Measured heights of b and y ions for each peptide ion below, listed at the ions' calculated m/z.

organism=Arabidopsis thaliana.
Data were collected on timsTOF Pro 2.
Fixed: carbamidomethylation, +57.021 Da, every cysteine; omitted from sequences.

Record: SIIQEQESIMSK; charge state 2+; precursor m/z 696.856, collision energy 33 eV
(478.269 : 100) (y4+)
(694.344 : 44) (y6+)
(822.403 : 32) (y7+)
(951.445 : 43) (y8+)
(1079.504 : 44) (y9+)
(1192.588 : 18) (y10+)

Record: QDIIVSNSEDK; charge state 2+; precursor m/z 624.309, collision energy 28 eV
(357.177 : 94) (b3+)
(478.214 : 93) (y4+)
(592.257 : 32) (y5+)
(679.289 : 100) (y6+)
(778.358 : 80) (y7+)
(891.442 : 88) (y8+)
(1004.526 : 34) (y9+)
(1119.553 : 27) (y10+)

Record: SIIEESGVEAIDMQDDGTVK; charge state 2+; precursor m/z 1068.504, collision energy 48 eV
(404.250 : 86) (y4+)
(519.277 : 87) (y5+)
(572.293 : 100) (b5+)
(634.304 : 94) (y6+)
(762.363 : 70) (y7+)
(815.415 : 43) (b8+)
(893.403 : 67) (y8+)
(1008.430 : 71) (y9+)
(1015.494 : 91) (b10+)
(1121.514 : 70) (y10+)
(1128.578 : 54) (b11+)
(1192.551 : 100) (y11+)
(1321.594 : 50) (y12+)

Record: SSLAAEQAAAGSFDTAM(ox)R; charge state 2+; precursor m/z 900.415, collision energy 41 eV
(687.331 : 60) (b7+)
(758.368 : 96) (b8+)
(843.367 : 23) (y7+)
(900.388 : 70) (y8+)
(900.442 : 26) (b10+)
(1042.462 : 84) (y10+)
(1113.499 : 100) (y11+)

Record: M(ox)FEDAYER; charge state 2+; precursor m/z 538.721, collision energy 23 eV
(295.111 : 87) (b2+)
(304.162 : 59) (y2+)
(424.154 : 78) (b3+)
(467.225 : 58) (y3+)
(538.262 : 100) (y4+)
(539.181 : 76) (b4+)
(653.289 : 74) (y5+)
(782.332 : 58) (y6+)
(929.400 : 59) (y7+)

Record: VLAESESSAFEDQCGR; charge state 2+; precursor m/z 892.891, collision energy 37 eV
(392.171 : 83) (y3+)
(413.239 : 100) (b4+)
(520.230 : 21) (y4+)
(629.314 : 18) (b6+)
(716.346 : 52) (b7+)
(764.299 : 42) (y6+)
(803.378 : 71) (b8+)
(874.415 : 63) (b9+)
(911.368 : 87) (y7+)
(982.405 : 43) (y8+)
(1069.437 : 76) (y9+)
(1156.469 : 68) (y10+)
(1285.511 : 53) (y11+)
(1372.543 : 64) (y12+)

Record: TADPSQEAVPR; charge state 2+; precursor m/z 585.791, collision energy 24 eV
(571.320 : 99) (y5+)
(699.378 : 100) (y6+)
(786.410 : 78) (y7+)
(883.463 : 75) (y8+)
(899.411 : 45) (b9+)
(998.490 : 89) (y9+)

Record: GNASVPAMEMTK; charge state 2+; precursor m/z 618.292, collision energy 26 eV
(243.109 : 61) (b3+)
(330.141 : 40) (b4+)
(429.209 : 21) (b5+)
(508.244 : 40) (y4+)
(807.374 : 100) (y7+)
(906.442 : 29) (y8+)
(993.474 : 30) (y9+)
(1064.511 : 30) (y10+)

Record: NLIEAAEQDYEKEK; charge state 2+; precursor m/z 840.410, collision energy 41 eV
(228.134 : 60) (b2+)
(341.218 : 62) (b3+)
(470.261 : 74) (b4+)
(533.293 : 63) (y4+)
(612.335 : 74) (b6+)
(811.383 : 100) (y6+)
(1139.521 : 19) (y9+)
(1210.559 : 37) (y10+)
(1339.601 : 43) (y11+)
(1452.685 : 29) (y12+)